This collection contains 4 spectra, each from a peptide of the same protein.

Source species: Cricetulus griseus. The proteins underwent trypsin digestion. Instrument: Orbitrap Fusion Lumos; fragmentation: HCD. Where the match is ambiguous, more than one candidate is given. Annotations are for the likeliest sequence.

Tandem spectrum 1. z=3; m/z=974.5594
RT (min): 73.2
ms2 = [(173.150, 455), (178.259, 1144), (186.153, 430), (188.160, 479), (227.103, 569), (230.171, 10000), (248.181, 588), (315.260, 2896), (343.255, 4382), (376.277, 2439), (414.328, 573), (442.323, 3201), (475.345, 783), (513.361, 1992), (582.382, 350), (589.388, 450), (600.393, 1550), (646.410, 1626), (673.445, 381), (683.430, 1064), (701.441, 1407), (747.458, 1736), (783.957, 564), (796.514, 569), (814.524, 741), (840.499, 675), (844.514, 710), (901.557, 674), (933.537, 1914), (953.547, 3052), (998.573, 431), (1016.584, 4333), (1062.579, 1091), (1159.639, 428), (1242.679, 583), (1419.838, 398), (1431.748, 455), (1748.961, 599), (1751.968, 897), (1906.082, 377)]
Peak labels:
ion	m/z
tag ion	230.171
b1+	343.255
b8+	1016.584
b2+	442.323
y12++	953.547
a1+	315.260
y1+	376.277
b3+	513.361
y6+	933.537
y5+	747.458
y4+	646.410
b4+	600.393
b5+	701.441
y7+	1062.579
b5-H2O+	683.430
y2+	475.345
b6+	814.524
PELFK(tmt) internal	844.514
y10++	840.499
b7+	901.557
b10+	1242.679
a2+	414.328
PE internal	227.103
b6-H2O+	796.514
y9++	783.957
y3+	589.388
b8-H2O+	998.573
y8+	1419.838
a5+	673.445
y12+	1906.082
b4-H2O+	582.382
ID: (tmt)-IVASTLSDPELFK(tmt)EWTGNVK(tmt)
Reliability: 99%
Close rivals: none found

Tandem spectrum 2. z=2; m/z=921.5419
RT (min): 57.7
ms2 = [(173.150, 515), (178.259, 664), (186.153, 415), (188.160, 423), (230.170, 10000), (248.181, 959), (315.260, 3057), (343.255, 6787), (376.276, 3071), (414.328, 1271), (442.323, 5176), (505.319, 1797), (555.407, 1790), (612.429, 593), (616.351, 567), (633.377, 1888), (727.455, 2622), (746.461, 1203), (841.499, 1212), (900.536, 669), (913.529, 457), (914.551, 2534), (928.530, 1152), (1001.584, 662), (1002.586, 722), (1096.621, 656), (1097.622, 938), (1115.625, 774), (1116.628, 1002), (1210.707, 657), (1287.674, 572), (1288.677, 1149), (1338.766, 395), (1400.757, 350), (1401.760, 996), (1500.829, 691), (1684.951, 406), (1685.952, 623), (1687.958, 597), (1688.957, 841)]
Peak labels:
ion	m/z
tag ion	230.170
b1+	343.255
b2+	442.323
y1+	376.276
a1+	315.260
b5+	727.455
y6+	914.551
y3+	633.377
y2+	505.319
b3+	555.407
a2+	414.328
b6+	841.499
y4+	746.461
b7+	928.530
y8+ iso1	1116.628
y8-H2O+	1097.622
y8+	1115.625
y7+ iso1	1002.586
a7+	900.536
y7+	1001.584
b9+	1096.621
b4+	612.429
y10+	1287.674
y3-NH3+	616.351
y11+	1400.757
ID: (tmt)-LVLGDNSPALQEK(tmt)
Reliability: 99%
Close rivals: none found

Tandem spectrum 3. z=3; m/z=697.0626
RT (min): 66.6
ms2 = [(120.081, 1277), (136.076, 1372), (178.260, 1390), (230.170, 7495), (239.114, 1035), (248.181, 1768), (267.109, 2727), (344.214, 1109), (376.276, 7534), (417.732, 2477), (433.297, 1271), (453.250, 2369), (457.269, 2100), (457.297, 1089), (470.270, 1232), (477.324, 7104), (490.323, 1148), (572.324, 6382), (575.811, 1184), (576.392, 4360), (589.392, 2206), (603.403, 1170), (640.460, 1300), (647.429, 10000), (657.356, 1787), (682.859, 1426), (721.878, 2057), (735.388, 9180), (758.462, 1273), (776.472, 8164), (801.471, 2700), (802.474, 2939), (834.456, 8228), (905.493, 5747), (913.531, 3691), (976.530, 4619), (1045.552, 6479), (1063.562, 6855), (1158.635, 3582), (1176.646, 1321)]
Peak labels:
ion	m/z
y4+	647.429
b4+	735.388
b5+	834.456
y5+	776.472
y1+	376.276
tag ion	230.170
y2+	477.324
b8+	1063.562
b8-H2O+	1045.552
b3+	572.324
b6+	905.493
b7+	976.530
y3+	576.392
y6+	913.531
b9-H2O+	1158.635
HE internal	267.109
y6++	457.269
b11++	721.878
b10++	657.356
immonium Y	136.076
b9+	1176.646
y5-H2O+	758.462
b1+	344.214
b2+	457.297
HE-CO internal	239.114
ID: (tmt)-NLDYVAASIHEAVTK(tmt)
Reliability: 99%
Close rivals: none found

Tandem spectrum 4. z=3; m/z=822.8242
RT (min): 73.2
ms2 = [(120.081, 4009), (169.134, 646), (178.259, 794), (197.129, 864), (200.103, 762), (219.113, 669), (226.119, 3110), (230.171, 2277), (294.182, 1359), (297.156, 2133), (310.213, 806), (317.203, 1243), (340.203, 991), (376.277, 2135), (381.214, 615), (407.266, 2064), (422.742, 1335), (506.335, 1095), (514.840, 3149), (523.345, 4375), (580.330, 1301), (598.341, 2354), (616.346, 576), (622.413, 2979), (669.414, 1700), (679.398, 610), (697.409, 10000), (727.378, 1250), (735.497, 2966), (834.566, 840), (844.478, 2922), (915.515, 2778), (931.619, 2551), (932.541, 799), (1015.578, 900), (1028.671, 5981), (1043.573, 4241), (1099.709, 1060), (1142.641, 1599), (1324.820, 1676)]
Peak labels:
ion	m/z
b5+	697.409
y7+	1028.671
y2+	523.345
b8+	1043.573
immonium F	120.081
y7++	514.840
PQ internal	226.119
y3+	622.413
y4+	735.497
b6+	844.478
b7+	915.515
y6+	931.619
b4+	598.341
tag ion	230.171
y1+	376.277
PQA internal	297.156
PPVL internal	407.266
a5+	669.414
y10+	1324.820
b9+	1142.641
PPV internal	294.182
b4-H2O+	580.330
b1+	317.203
PPVLV internal	506.335
y8+	1099.709
a8+	1015.578
VP internal	197.129
y5+	834.566
PVL internal	310.213
AQ internal	200.103
FA internal	219.113
VP-CO internal	169.134
PPSV internal	381.214
b5-H2O+	679.398
ID: (tmt)-SPPSVFAQVPQAPPVLVFK(tmt)
Reliability: 99%
Close rivals: none found

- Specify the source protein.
  Aspartate aminotransferase (Got1, G3GZZ0).

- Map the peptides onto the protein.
  SPPSVFAQVPQAPPVLVFK (2-20), LVLGDNSPALQEK (87-99), IVASTLSDPELFKEWTGNVK (306-325), NLDYVAASIHEAVTK (397-411).

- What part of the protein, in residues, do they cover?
  Coverage by residue: 67 of 413 (16%).